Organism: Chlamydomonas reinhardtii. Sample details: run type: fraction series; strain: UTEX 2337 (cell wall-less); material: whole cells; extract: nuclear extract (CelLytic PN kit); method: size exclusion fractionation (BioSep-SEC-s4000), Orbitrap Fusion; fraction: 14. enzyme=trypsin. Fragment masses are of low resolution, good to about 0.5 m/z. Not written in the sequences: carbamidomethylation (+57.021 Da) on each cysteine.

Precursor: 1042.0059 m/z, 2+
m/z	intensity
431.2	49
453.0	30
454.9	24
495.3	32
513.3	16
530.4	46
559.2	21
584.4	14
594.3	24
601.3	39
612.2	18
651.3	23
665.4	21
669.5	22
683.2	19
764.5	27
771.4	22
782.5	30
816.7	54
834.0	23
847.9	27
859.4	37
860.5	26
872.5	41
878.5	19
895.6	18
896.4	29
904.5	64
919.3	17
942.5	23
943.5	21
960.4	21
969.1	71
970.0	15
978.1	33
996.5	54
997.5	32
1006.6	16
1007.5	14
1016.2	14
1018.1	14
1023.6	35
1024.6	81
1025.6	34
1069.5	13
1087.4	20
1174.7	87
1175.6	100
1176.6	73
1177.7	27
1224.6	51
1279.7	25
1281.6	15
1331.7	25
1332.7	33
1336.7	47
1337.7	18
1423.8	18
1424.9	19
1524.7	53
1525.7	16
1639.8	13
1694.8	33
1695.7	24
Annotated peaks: y7 at 859.4, y8 at 996.5, y11 at 1279.7, y12 at 1336.7, y13 at 1423.8, y14 at 1524.7, y15 at 1639.8, y17++ at 942.5, y18++ at 1006.6, b5 at 559.2, b11 at 1087.4, b12 at 1224.6, b13 at 1281.6, b16 at 1694.8, b16++ at 847.9, b17++ at 904.5, b18++ at 969.1, b11-H2O at 1069.5, y7 iso1 at 860.5, y8 iso1 at 997.5, y12 iso1 at 1337.7, y13 iso1 at 1424.9, y14 iso1 at 1525.7, b16 iso1 at 1695.7
ID: AKEDDTSGPSVHGNWIIEK [99%]
Mods: none; Monoisotopic mass: 2082.0018 Da; Share of listed intensity explained: 36%; Backbone bonds with an ion: 13 of 18; Source protein: 4-alpha-glucanotransferase (CHLRE_02g095126v5, A0A2K3E1T5); Protein positions: 77-95; Organism: Chlamydomonas reinhardtii; Precursor neutral mass: 2081.997 Da